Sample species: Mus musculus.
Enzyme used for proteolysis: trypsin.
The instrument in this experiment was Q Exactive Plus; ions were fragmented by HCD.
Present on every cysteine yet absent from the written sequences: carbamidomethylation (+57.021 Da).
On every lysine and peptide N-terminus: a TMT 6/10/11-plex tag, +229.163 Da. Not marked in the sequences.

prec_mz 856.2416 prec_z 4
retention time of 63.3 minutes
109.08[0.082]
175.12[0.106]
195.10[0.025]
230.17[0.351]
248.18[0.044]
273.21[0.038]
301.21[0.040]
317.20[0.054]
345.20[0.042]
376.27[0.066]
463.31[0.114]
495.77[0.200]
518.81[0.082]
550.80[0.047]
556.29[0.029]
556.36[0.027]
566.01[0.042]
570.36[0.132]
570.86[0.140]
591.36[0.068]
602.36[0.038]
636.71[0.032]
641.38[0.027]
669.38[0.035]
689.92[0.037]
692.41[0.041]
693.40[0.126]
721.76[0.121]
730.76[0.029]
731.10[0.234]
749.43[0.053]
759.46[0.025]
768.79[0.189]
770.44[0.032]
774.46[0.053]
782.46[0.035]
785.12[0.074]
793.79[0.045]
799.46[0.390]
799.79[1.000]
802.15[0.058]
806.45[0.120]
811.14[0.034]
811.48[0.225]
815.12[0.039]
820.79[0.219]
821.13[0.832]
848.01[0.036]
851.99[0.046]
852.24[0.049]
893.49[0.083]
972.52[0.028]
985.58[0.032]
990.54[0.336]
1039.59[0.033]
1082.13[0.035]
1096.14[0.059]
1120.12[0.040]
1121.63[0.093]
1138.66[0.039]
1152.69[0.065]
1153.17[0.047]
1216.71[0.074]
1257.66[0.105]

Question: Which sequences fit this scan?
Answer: AYGASKPFGKPAGTGLLQPSGGTQSK (high, 99%)

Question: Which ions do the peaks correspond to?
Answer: 376.27 y1, 463.31 y2, 591.36 y3, 692.41 y4, 749.43 y5, 806.45 y6, 893.49 y7, 990.54 y8, 495.77 y8²⁺, 301.21 b1, 518.81 b6²⁺, 669.38 b9²⁺, 848.01 b10²⁺, 1039.59 b15²⁺, 693.40 b15³⁺, 1096.14 b16²⁺, 731.10 b16³⁺, 1152.69 b17²⁺, 768.79 b17³⁺, 1216.71 b18²⁺, 811.48 b18³⁺, 972.52 y8-H2O, 550.80 y9-H2O²⁺, 273.21 a1, 851.99 precursor-NH3⁴⁺, 230.17 cleaved tag, 852.24 precursor-NH3⁴⁺ isotope

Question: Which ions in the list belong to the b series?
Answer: b1, b6, b9, b10, b15, b16, b17 and b18.

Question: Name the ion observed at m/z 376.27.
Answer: The peak at m/z 376.27 comes from y1, that is, the last residue (K), charge 1+.

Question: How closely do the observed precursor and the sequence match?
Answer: The computed m/z is 856.2458; the error is therefore -4.9 ppm.